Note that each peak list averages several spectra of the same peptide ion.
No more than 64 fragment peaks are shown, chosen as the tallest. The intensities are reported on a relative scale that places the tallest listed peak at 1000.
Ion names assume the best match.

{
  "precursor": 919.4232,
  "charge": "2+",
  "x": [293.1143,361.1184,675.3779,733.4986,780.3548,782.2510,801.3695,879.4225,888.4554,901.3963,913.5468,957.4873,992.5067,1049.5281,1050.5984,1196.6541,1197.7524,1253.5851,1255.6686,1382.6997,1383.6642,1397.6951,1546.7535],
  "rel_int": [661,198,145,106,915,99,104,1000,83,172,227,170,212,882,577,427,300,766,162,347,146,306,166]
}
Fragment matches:
- 293.1143: b2
- 780.3548: y8
- 879.4225: y9
- 992.5067: y10
- 1049.5281: y11
Interpretation: YEYEGFGIVGAYGAADR
Match confidence: 90%
Alternative assignments: -
Modifications: none
Formula: C84H116N20O27
Protein match: Outer membrane porin F (ompF, P02931)
Protein positions: 202-218
Species: Escherichia coli

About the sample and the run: The sample was sourced from Escherichia coli. Fragmentation used: HCD.